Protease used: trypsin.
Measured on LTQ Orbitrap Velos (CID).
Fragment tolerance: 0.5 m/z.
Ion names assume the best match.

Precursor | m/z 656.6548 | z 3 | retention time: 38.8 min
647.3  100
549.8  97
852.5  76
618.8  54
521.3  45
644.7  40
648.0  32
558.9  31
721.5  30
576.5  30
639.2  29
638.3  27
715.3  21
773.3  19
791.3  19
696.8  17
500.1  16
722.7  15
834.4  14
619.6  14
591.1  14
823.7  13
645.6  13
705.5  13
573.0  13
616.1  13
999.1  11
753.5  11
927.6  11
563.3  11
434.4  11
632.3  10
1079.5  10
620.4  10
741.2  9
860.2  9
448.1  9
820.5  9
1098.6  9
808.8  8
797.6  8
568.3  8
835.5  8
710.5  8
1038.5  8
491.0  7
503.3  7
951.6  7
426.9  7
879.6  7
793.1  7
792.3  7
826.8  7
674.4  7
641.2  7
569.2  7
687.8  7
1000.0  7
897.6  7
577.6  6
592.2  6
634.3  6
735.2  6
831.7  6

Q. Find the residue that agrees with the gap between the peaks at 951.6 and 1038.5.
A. That is a gap of 86.9, so it matches serine (S) (residue mass 87.0).

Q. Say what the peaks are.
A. 852.5 is y7; 558.9 is b11(2+); 576.5 is y5; 834.4 is y7-H2O; 705.5 is y6; 563.3 is y10(2+); 797.6 is b15(2+); 1038.5 is y9; 503.3 is b5; 951.6 is y8; 426.9 is y7(2+); 897.6 is b17(2+); 577.6 is y5+i

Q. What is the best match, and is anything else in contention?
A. M[+15.9949]GAQVLVQSSVFENSAER
Est. probability: 0.99
Also possible: none close

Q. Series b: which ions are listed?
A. b5, b11, b15 and b17.

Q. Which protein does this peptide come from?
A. pectate lyase (BN1708_000242, A0A0G4KFR5), residues 244 to 261; number of other genes with the same peptide: 1.

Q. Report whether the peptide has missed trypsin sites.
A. Count: 0.